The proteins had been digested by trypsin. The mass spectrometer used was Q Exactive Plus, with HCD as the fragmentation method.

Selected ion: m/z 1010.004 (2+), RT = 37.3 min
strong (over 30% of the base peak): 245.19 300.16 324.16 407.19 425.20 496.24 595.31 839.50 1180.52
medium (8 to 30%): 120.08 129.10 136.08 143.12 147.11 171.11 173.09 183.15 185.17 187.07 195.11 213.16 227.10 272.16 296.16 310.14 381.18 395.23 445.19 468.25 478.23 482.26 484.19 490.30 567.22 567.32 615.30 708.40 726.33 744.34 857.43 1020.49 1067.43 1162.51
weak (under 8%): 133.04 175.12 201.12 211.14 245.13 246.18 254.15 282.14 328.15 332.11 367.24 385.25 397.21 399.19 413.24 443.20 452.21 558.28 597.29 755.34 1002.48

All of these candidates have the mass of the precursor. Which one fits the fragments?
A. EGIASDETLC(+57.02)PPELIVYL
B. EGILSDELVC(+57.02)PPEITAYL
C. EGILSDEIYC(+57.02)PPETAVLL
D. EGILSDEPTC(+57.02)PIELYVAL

C
Ion matches (b and y): 2 for A, 6 for B, 9 for C and 5 for D.

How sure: confident
Labelled peaks:
ion	m/z
y2	245.19
b2	187.07
b3	300.16
b4	413.24
b6	615.30
b7	744.34
b8	857.43
b9	1020.49
b10	1180.52
b3-H2O	282.14
b4-H2O	395.23
b5-H2O	482.26
b6-H2O	597.29
b7-H2O	726.33
b9-H2O	1002.48
b10-H2O	1162.51
a3	272.16
a4	385.25
internal PET-H2O	310.14
internal PPE	324.16
internal PET	328.15
internal SDE	332.11
internal PETA	399.19
internal PPET	425.20
internal LSDE	445.19
internal C(+57.02)PPE	484.19
internal PPETA	496.24
internal PPETAV	595.31
Imm-C(cam)	133.04
Imm-Y	136.08